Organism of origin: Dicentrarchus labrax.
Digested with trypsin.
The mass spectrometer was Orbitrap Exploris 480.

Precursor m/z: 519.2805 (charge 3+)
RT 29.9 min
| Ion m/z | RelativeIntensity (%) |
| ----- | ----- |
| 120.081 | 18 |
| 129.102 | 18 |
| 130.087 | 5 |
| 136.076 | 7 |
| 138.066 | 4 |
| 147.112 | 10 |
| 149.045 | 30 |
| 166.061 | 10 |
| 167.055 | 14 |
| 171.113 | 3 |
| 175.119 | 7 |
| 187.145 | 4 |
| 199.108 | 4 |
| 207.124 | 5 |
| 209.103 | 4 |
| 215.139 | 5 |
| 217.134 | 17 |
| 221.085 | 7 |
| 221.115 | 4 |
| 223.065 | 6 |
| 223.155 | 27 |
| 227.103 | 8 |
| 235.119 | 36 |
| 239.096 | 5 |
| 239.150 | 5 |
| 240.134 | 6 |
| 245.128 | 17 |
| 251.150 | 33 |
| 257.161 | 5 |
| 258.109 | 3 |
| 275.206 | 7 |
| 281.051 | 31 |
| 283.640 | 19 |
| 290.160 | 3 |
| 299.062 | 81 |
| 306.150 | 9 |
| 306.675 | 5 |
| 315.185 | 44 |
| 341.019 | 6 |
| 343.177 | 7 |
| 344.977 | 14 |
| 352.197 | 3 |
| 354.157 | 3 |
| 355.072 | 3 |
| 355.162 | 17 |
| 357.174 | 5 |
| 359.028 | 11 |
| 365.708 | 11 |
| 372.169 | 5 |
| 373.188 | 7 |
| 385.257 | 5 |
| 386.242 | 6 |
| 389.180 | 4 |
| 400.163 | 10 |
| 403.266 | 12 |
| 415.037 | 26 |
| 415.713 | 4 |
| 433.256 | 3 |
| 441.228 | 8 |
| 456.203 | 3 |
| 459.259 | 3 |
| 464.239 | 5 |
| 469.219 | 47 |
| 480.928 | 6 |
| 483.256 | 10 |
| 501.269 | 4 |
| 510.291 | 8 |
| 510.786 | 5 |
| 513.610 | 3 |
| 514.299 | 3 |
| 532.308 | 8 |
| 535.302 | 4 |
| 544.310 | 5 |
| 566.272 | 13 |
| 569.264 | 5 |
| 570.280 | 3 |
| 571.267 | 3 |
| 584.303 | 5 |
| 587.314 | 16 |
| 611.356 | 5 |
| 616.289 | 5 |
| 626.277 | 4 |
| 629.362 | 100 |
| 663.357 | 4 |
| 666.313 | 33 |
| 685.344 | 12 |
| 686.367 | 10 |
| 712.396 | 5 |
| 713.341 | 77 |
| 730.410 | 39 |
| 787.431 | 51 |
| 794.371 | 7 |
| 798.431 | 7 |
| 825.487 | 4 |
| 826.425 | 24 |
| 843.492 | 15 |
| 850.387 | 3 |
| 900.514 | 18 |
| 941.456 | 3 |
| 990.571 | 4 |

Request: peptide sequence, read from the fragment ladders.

Neutral precursor mass: 1554.820 Da, from m/z 519.2805 at charge 3+.

From the C-terminus, the y series, with water plus one proton (19.018) as its origin:
y1 147.112: +128.094 = K
y2 275.206: +128.094 = K
y3 403.266: +128.060 = Q
y4 532.308: +129.042 = E
y5 629.362: +97.054 = P
y6 730.410: +101.048 = T
y7 843.492: +113.082 = L/I
y8 990.571: +147.079 = F
Step from the last y ion to MH+: 565.26 = residues not identified by this step

Beginning at a proton (1.007), read the b ions from the N-terminus:
b2 235.119: +234.112 = a mass that would fit A + Y, or F + S, or H + P
b4 469.219: +234.100 = a mass that would fit A + Y, or F + S, or H + P
b5 566.272: +97.053 = P
b6 713.341: +147.069 = F
b7 826.425: +113.084 = L/I

Together the steps give <gap 234.112><gap 234.100>PFLTPEQKK, with each open stretch written as its mass. Any L could be I.

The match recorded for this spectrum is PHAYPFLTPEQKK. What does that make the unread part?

234.112 = PH (calculated 234.112)
234.100 = AY (calculated 234.100)
The peptide's calculated mass is 1554.819 Da.

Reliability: almost certain
Ions assigned: 120.081 imm. F; 129.102 y1-H2O; 130.087 y1-NH3; 136.076 imm. Y; 147.112 y1; 171.113 TP-CO internal; 187.145 LT-CO internal; 199.108 TP internal; 207.124 a2; 209.103 HA internal; 215.139 LT internal; 217.134 PF-CO internal; 227.103 PE internal; 235.119 b2; 245.128 PF internal; 257.161 QK internal; 258.109 EQ internal; 275.206 y2; 283.640 b5^2+; 315.185 y5^2+; 355.162 PEQ internal; 357.174 b6^2+; 365.708 y6^2+; 372.169 HAY internal; 385.257 y3-H2O; 386.242 y3-NH3; 403.266 y3; 441.228 a4; 459.259 PFLT internal; 464.239 b8^2+; 469.219 b4; 483.256 PEQK internal; 514.299 y4-H2O; 532.308 y4; 535.302 y9-H2O^2+; 544.310 y9^2+; 566.272 b5; 611.356 y5-H2O; 629.362 y5; 685.344 a6; 712.396 y6-H2O; 713.341 b6; 730.410 y6; 798.431 a7; 825.487 y7-H2O; 826.425 b7; 843.492 y7; 990.571 y8
Another precursor seems to contribute: HLTVPVSER, 2+, precursor 519.29. Ions: 175.119 y1; 251.150 b2; 352.197 b3; 587.314 y5; 787.431 y7; 900.514 y8